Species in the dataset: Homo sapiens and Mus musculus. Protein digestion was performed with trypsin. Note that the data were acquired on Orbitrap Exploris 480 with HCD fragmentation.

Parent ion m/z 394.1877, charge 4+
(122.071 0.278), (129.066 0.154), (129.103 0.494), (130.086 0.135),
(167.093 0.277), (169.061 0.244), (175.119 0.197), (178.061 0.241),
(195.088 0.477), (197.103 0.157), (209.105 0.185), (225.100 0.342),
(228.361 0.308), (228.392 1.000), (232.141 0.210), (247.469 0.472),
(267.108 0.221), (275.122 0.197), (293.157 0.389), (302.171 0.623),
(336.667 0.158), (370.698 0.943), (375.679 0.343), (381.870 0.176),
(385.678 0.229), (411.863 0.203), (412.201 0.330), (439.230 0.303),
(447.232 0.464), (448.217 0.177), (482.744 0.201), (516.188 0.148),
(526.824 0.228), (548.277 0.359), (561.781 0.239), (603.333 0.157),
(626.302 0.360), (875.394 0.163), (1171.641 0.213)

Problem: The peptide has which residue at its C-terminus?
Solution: The residue is arginine (R).

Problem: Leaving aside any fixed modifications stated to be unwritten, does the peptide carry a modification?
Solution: Nope.

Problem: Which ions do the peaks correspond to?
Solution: 175.12 = y1 +R, 232.14 = y2 +G, 130.09 = y3^3 +R, 603.33 = y6 +ASG, 302.17 = y6^2, 370.70 = y7^2 +H, 247.47 = y7^3, 439.23 = y8^2 +H, 293.16 = y8^3, 482.74 = y9^2 +S, 561.78 = y11^2 +SA, 626.30 = y12^2 +E, 169.06 = b2-NH3

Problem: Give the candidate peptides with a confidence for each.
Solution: GQHESASHHASGRGR, probability 0.98

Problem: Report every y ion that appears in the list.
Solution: y1, y2, y3, y6, y7, y8, y9, y11 and y12.